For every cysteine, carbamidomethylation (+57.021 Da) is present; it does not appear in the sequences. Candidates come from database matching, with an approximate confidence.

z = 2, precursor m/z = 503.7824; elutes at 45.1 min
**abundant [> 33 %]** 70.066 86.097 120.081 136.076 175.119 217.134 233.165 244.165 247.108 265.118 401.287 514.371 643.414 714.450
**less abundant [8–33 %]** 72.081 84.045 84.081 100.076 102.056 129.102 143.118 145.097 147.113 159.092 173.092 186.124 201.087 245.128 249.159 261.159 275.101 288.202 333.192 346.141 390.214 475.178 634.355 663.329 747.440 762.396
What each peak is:
- y1+, 175.119
- y2+, 288.202
- y3+, 401.287
- y4+, 514.371
- y5+, 643.414
- y6+, 714.450
- b2-H2O+, 275.101
- b3-H2O+, 346.141
- b4-H2O+, 475.178
- a1+, 102.056
- a2+, 265.118
- internal AE-CO, 173.092
- internal AE, 201.087
- E-H2O immonium, 84.045
- L/I immonium, 86.097
- Y immonium, 136.076
Interpretation: EYAELLLR, probability 0.99
Mods: none
Formula: C46H75N11O14
Calculated mass: 1005.5495 Da
Cleavages seen: 6 of 7
From protein: AMP deaminase (PSYICH_LOCUS11992, A0A9P0D8Z4)
Position in protein: 190-197
Protein's organism: Psylliodes chrysocephalus
Stretches of unproven order: E1-Y2

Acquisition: Sample from Psylliodes chrysocephalus. Digestion enzyme: trypsin. Instrument = Q Exactive; fragmentation = HCD.